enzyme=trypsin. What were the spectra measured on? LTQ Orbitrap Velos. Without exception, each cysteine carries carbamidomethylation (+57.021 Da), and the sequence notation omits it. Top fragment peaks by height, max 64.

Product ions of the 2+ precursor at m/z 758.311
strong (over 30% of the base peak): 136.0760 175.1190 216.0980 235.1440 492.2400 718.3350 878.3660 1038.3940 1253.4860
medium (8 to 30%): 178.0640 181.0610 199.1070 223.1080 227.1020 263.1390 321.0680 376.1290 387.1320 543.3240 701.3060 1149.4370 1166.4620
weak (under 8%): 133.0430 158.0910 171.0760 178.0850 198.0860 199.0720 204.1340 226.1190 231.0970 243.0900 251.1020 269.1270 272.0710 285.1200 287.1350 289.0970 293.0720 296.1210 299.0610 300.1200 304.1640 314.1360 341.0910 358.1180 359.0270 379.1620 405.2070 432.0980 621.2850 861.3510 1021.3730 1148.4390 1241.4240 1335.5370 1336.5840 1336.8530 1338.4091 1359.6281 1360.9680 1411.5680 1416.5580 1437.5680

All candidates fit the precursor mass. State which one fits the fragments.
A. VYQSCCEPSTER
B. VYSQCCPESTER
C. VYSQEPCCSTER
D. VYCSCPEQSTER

Answer B: VYSQCCPESTER. Tally of matched b and y ions: 10 for A, 12 for B, 9 for C and 7 for D.

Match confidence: 0.99
Assignments:
ion	m/z
C(cam) immonium	133.04
Y immonium	136.08
y1-NH3+	158.09
y1+	175.12
int. SQ-H2O	198.09
int. PE-CO	199.11
int. SQ	216.10
int. YS-CO	223.11
int. PE	227.10
int. TE	231.10
a2+	235.14
int. YS	251.10
b2+	263.14
y2-NH3+	287.14
int. QC	289.10
int. CC-CO	293.07
y2+	304.16
int. PES	314.14
int. CC	321.07
int. SQC-H2O	358.12
int. SQC	376.13
int. YSQ	379.16
int. CPE	387.13
y3+	405.21
y4+	492.24
y5+	621.29
y6-NH3+	701.31
y6+	718.34
y7-NH3+	861.35
y7+	878.37
y8-NH3+	1021.37
y8+	1038.39
y9-H2O+	1148.44
y9-NH3+	1149.44
y9+	1166.46
y10+	1253.49
y11+	1416.56